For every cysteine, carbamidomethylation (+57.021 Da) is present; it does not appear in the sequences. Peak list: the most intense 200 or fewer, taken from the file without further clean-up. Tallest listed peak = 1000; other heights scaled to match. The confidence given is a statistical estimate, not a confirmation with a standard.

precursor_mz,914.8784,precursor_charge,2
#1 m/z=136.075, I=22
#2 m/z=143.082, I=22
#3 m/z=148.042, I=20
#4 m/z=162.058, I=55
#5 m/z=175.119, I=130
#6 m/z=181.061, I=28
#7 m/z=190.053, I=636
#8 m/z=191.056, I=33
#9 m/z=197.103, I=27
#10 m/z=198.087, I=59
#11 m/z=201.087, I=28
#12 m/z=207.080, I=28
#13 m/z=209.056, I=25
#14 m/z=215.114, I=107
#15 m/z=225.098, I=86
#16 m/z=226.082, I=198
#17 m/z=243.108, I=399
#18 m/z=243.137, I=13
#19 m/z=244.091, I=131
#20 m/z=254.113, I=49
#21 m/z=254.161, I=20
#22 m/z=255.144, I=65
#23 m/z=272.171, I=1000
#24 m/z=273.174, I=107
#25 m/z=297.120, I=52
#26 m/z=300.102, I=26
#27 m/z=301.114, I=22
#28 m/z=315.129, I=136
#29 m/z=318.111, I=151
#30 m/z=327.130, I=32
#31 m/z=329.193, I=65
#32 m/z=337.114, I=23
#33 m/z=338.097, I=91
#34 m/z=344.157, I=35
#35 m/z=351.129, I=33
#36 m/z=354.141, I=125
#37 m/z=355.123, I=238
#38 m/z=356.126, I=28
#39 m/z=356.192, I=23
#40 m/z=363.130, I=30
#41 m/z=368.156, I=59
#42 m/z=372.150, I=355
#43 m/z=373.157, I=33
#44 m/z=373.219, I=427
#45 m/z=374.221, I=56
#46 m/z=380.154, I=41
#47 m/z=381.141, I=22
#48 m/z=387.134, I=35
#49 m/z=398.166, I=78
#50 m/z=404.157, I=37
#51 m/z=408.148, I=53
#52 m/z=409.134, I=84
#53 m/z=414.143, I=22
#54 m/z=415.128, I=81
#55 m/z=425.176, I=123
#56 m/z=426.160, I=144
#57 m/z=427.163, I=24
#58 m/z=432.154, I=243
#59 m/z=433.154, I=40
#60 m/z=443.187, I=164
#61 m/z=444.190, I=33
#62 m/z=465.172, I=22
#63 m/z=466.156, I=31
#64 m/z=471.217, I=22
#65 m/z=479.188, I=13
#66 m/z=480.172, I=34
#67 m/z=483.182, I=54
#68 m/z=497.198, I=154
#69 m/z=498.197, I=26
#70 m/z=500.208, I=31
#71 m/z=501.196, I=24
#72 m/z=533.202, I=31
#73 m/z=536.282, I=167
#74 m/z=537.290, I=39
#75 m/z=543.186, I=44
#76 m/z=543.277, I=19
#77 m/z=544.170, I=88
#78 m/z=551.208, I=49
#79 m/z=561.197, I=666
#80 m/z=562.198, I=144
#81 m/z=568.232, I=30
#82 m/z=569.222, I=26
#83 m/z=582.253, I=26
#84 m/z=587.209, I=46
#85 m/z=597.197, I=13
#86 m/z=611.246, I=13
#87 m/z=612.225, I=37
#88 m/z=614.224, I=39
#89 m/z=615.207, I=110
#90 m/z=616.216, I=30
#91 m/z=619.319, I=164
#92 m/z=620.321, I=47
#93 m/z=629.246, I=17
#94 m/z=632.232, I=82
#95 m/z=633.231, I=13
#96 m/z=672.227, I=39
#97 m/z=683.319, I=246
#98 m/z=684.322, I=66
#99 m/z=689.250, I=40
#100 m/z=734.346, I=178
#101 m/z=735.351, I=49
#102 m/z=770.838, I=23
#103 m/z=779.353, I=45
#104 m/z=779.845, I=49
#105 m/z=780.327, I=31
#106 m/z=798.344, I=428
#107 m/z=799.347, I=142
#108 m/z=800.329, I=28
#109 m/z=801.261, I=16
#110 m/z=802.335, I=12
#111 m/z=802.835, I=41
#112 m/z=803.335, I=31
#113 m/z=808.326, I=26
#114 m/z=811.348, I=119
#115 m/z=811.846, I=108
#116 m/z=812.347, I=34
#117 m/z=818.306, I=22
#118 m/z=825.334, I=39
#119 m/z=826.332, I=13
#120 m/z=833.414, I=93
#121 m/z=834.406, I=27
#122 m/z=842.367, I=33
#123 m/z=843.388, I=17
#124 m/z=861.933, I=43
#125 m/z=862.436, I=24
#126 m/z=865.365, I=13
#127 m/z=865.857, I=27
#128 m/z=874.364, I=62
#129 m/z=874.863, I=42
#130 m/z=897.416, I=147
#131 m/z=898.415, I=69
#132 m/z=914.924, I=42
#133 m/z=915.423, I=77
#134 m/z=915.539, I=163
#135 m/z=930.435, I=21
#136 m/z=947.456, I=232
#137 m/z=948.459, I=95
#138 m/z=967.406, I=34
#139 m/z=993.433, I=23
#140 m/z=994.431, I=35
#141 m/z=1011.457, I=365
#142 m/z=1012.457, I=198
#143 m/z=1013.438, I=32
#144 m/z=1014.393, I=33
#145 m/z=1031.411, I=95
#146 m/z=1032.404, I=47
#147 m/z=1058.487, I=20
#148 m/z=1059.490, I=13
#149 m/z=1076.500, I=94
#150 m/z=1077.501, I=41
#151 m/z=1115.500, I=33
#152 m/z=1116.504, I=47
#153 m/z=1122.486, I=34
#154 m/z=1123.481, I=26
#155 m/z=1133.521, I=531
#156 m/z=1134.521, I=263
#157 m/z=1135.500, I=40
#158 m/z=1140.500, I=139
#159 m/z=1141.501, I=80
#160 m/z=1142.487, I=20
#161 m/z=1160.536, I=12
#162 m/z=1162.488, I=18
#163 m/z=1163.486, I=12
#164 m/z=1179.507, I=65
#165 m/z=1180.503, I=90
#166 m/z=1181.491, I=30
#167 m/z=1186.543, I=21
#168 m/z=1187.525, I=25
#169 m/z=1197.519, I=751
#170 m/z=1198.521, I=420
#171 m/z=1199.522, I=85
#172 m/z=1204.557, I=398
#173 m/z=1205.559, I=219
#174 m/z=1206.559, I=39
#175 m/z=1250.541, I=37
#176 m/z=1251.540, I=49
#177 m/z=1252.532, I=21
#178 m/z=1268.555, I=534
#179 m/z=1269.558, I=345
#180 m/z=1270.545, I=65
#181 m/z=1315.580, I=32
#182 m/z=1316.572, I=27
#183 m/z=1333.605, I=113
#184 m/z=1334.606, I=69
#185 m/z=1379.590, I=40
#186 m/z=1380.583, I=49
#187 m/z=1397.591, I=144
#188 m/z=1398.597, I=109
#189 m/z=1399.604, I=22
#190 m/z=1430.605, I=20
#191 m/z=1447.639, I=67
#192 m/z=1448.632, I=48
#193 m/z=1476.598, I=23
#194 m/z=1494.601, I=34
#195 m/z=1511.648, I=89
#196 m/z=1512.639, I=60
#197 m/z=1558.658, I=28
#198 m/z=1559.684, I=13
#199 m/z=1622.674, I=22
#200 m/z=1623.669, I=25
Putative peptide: [Acetyl]-M[Oxidation]QNEAGENVDM[Oxidation]YTPR (99%)
Elemental formula: C73H113N21O30S2
Cleavages seen: 14 of 14
Observed mass: 1827.742 Da
Annotation:
- imm Y, 136.075
- a1, 162.058
- y1, 175.119
- b1, 190.053
- b1 isotope, 191.056
- int(EA), 201.087
- int(QN-CO), 215.114
- int(NE-H2O), 226.082
- int(QN), 243.108
- int(NE), 244.091
- b2-CH4SO, 254.113
- y2-H2O, 254.161
- y2-NH3, 255.144
- y2, 272.171
- y2 isotope, 273.174
- int(NEA-H2O), 297.120
- b2-H2O, 300.102
- int(GEN), 301.114
- int(NEA), 315.129
- b2, 318.111
- int(QNE-H2O), 354.141
- y3-NH3, 356.192
- b3-CH4SO, 368.156
- int(QNE), 372.150
- int(QNE) isotope, 373.157
- y3, 373.219
- y3 isotope, 374.221
- a3, 404.157
- b3-H2O, 414.143
- b3-NH3, 415.128
- b3, 432.154
- b3 isotope, 433.154
- int(QNEA), 443.187
- int(QNEA) isotope, 444.190
- b4-CH4SO, 497.198
- b4-CH4SO isotope, 498.197
- a4, 533.202
- y4, 536.282
- y4 isotope, 537.290
- b4-H2O, 543.186
- b4-NH3, 544.170
- b4, 561.197
- b4 isotope, 562.198
- b5-CH4SO, 568.232
- b5-H2O, 614.224
- b5-NH3, 615.207
- b5-NH3 isotope, 616.216
- y5-CH4SO, 619.319
- y5-CH4SO isotope, 620.321
- b5, 632.232
- b5 isotope, 633.231
- b6-NH3, 672.227
- y5, 683.319
- y5 isotope, 684.322
- b6, 689.250
- y6-CH4SO, 734.346
- y6-CH4SO isotope, 735.351
- y6-H2O, 780.327
- y6, 798.344
- y6 isotope, 799.347
- y14-H2O^2, 811.348
- y14-H2O^2 isotope, 811.846
- y14-H2O^2 2nd isotope, 812.347
- y7-CH4SO, 833.414
- y7, 897.416
- y7 isotope, 898.415
- y8-CH4SO, 947.456
- y8-CH4SO isotope, 948.459
- b9-CH4SO, 967.406
- y8-NH3, 994.431
- y8, 1011.457
- y8 isotope, 1012.457
- b9, 1031.411
- y9-CH4SO, 1076.500
- y9-CH4SO isotope, 1077.501
- y9-H2O, 1122.486
- y9-H2O isotope, 1123.481
- y10-CH4SO, 1133.521
- y10-CH4SO isotope, 1134.521
- y9, 1140.500
- y9 isotope, 1141.501
- y10-H2O, 1179.507
- y10-NH3, 1180.503
- y10, 1197.519
- y10 isotope, 1198.521
- y10 2nd isotope, 1199.522
- y11-CH4SO, 1204.557
- y11-CH4SO isotope, 1205.559
- y11-CH4SO 2nd isotope, 1206.559
- y11-H2O, 1250.541
- y11-NH3, 1251.540
- y11, 1268.555
- y11 isotope, 1269.558
- y12-CH4SO, 1333.605
- y12-CH4SO isotope, 1334.606
- y12-H2O, 1379.590
- y12-NH3, 1380.583
- y12, 1397.591
- y12 isotope, 1398.597
- y12 2nd isotope, 1399.604
- y13-CH4SO, 1447.639
- y13-CH4SO isotope, 1448.632
- y13, 1511.648
- y13 isotope, 1512.639
- y14-NH3, 1622.674
- y14-NH3 isotope, 1623.669

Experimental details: Cleavage enzyme: trypsin. Fragmentation technique: HCD.